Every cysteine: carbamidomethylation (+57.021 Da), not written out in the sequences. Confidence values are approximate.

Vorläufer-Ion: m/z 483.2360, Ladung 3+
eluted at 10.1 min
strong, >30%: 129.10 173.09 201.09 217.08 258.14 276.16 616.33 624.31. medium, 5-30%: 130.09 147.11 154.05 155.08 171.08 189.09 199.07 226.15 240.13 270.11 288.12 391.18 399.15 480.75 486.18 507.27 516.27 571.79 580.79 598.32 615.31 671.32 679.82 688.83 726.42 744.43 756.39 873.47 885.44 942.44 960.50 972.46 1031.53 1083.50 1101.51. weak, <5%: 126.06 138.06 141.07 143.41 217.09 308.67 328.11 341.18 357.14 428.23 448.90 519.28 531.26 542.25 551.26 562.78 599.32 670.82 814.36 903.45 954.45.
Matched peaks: 173.09 a2+, 624.31 y11++, 201.09 b2+, 616.33 y5+, 129.10 y1-H2O+, 217.08 int(ES), 276.16 y2+, 258.14 y2-H2O+, 516.27 y9++, 189.09 int(ES-CO), 960.50 y8+, 288.12 b3+, 1031.53 y9+, 744.43 y6+, 147.11 y1+, 679.82 y12-H2O++, 615.31 y11-H2O++, 480.75 y8++, 598.32 y5-H2O+, 391.18 y3+, 571.79 y10-H2O++, 873.47 y7+, 507.27 y9-H2O++, 580.79 y10++, 399.15 b4-H2O+, 688.83 y12++, 199.07 int(ES-H2O), 270.11 b3-H2O+, 130.09 y1-NH3+, 226.15 int(KP), 726.42 y6-H2O+, 814.36 b8-H2O+, 308.67 y5++, 428.23 y7-H2O++, 341.18 int(PKD), 519.28 y4+
Possible identities:
#1 AESEASEKPKDEK: 99%
Modifications: none | Formula: C59H98N16O26 | Precursor error: +1.6 ppm | Intensity explained: 81% | Backbone bonds with an ion: 12 of 12 | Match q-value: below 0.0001 | Species: Trichoplusia ni | Observed mass: 1446.686 Da | Order taken from the database: none

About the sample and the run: Organism(s): Trichoplusia ni. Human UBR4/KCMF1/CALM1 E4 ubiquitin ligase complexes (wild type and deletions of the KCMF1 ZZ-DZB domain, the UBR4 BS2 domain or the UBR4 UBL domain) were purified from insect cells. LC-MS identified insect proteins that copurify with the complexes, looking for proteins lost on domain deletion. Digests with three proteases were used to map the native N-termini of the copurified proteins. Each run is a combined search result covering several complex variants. Sample details: strain: High Five cells; material: purified recombinant human UBR4/KCMF1/CALM1 complex with copurified insect proteins; extract: HisTrap affinity and size-exclusion purification. Proteolysis was carried out with trypsin. MS2 spectra: HCD, acquired on Orbitrap Exploris 480.